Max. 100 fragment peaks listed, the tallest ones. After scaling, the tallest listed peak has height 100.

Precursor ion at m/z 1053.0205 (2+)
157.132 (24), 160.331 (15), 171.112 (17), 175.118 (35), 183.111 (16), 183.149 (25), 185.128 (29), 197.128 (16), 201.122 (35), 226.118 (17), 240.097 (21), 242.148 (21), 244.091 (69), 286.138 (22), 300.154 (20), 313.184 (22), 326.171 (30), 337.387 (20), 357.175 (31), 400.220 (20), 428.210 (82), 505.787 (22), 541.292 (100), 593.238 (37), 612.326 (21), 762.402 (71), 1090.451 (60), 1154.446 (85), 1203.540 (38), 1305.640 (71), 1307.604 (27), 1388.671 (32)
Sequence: ALQDIIAILGM(ox)DELSEDDK
Probability correct: 90%
Mods: oxidation on M11
Explained intensity: 41%
Bonds covered: 6 of 18
Protein: ATP synthase subunit beta (PANT1444_LOCUS20575, A0A7S0I4T9)
Position in protein: 400-418
Precursor neutral mass: 2104.026 Da
Residues the ladder does not order: A1-L2, I6-L9, G10-L14, S15-K19
Assigned peaks:
- y5, 593.238
- y10, 1154.446
- b2, 185.128
- b3, 313.184
- b4, 428.210
- b5, 541.292
- y10-CH4SO, 1090.451
- a2, 157.132
- internal LQD, 357.175

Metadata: Origin (species): Phaeocystis antarctica. Digestion was done with trypsin. Analysis was carried out on Q Exactive.